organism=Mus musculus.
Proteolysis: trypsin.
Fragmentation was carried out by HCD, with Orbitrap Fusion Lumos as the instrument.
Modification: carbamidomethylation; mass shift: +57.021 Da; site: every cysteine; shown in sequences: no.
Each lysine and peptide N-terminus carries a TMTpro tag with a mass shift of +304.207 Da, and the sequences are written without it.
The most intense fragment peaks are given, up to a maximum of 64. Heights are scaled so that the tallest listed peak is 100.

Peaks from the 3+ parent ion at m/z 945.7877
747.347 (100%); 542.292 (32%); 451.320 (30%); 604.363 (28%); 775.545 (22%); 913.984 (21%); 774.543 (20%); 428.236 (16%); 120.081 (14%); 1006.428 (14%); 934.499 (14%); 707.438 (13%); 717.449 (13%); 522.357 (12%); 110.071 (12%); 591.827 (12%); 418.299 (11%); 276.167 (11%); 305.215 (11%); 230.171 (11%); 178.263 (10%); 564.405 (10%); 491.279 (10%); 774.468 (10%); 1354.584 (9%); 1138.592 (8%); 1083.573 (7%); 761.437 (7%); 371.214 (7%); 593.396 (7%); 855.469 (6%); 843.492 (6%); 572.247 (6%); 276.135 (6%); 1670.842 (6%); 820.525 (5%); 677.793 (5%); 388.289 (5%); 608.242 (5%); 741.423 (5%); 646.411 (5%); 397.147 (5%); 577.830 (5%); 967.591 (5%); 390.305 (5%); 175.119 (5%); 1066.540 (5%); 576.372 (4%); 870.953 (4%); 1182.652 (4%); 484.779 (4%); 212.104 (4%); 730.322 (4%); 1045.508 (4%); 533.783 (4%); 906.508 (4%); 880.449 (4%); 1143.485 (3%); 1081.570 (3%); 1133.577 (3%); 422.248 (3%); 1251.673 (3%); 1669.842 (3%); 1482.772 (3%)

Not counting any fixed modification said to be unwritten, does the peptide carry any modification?
None to report.

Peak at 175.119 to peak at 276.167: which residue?
The spacing comes out at 101.048. That corresponds to threonine (T), residue mass 101.048.

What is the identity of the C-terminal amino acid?
R, that is, arginine.

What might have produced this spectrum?
GELLGCFGLTEPNHGSDPGGMETR
Conf.: near certain, 99%

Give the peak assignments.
{"110.071": "Imm-H", "120.081": "Imm-F", "175.119": "y1", "212.104": "int PN", "276.167": "y2", "305.215": "tag ion", "397.147": "int HGSD", "491.279": "b2", "572.247": "y11++", "576.372": "a3", "604.363": "b3", "608.242": "int PNHGSD", "677.793": "y13++", "717.449": "b4", "730.322": "y7-NH3", "747.347": "y7", "774.468": "b5", "906.508": "a6", "934.499": "b6", "1006.428": "y10", "1081.570": "b7", "1138.592": "b8", "1143.485": "y11", "1251.673": "b9", "1354.584": "y13"}

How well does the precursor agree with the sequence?
From the calculated m/z, 945.7835, an error of +4.4 ppm follows.

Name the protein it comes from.
Glutaryl-CoA dehydrogenase, mitochondrial (Gcdh, Q60759), residues 171 to 194.

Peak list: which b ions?
b2, b3, b4, b5, b6, b7, b8 and b9.

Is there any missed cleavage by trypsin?
Missed sites: 0.